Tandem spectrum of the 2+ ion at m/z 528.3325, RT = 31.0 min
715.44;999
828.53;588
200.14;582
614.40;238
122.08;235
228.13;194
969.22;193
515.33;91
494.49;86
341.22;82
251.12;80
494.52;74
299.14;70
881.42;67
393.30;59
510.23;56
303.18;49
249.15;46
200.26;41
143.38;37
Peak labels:
mz,ion
303.18,y2
515.33,y4
614.40,y5
715.44,y6
828.53,y7
228.13,b2
341.22,b3
200.14,a2
Candidate sequences:
1. NLITVLVQR, probability 0.99
Mods: none; Theoretical neutral mass: 1054.6499 Da; Matched intensity: 73%; Protein match: Elongation factor 1-gamma (SS50377_14411, V6LQ48); Residues: 275-283; Organism: Spironucleus salmonicida; Residues the ladder does not order: N1-L2, L6-V7, Q8-R9

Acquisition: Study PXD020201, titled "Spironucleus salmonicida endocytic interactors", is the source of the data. The biological material was derived from Spironucleus salmonicida. Sample details: extract: native anti-HA co-immunoprecipitation eluate. The protease used was trypsin. Instrument of acquisition: Orbitrap Fusion Lumos.